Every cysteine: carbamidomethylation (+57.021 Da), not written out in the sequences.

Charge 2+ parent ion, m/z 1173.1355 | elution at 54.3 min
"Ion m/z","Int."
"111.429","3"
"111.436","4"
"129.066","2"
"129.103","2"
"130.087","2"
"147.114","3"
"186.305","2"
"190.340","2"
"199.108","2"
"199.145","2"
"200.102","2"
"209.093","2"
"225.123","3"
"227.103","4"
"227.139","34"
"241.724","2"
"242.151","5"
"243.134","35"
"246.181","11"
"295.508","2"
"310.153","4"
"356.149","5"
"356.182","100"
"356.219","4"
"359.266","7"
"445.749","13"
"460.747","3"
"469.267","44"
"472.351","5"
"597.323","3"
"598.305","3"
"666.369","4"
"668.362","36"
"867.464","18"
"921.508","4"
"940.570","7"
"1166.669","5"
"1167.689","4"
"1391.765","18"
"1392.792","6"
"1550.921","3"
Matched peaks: 147.11 y1, 246.18 y2, 359.27 y3, 472.35 y4, 940.57 y8, 1166.67 y10, 1391.77 y12, 227.14 b2, 356.18 b3, 469.27 b4, 597.32 b5, 668.36 b6, 867.46 b8, 129.10 y1-H2O, 130.09 y1-NH3, 199.15 a2, 199.11 int(PE-CO), 200.10 int(QA), 209.09 int(PE-H2O), 225.12 int(LE-H2O), 227.10 int(PE), 242.15 int(LQ), 243.13 int(LE), 356.15 int(EPE), 356.22 int(LEL)
Peptide: (ac)-ALELQAQASPQPEPEELLIVK [99%]
Monoisotopic mass: 2344.2526 Da; Explained intensity: 85%; Observed mass: 2344.256 Da

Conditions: The sample was obtained from Homo sapiens. Fragmentation method: HCD.